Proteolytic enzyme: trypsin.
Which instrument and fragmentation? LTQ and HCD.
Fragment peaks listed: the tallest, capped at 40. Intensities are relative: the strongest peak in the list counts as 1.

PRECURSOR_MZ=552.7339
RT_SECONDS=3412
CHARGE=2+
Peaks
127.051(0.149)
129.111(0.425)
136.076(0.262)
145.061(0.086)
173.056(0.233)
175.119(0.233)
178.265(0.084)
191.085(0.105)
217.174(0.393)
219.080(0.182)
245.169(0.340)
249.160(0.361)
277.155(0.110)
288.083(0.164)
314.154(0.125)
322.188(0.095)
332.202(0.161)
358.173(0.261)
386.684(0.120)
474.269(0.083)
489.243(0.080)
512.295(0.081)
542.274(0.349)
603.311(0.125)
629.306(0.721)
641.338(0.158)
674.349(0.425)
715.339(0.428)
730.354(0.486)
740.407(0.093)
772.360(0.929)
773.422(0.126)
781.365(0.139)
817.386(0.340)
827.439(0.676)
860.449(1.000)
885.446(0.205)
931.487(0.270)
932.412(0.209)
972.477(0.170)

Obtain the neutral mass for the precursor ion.
1103.453 Da; that is (m/z − 1.00728) times 2.

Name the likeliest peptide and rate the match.
1) GDDSTSGYFR (prob. 99%)

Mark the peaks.
y1 = 175.12, y2 = 322.19, y4 = 542.27, y5 = 629.31, y6 = 730.35, y7 = 817.39, y8 = 932.41, b2 = 173.06, b3 = 288.08, a2 = 145.06, Y immonium = 136.08

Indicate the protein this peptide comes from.
Porin (ropAch1, Q2KAI4), residues 326 to 335 (shared; other genes: 1).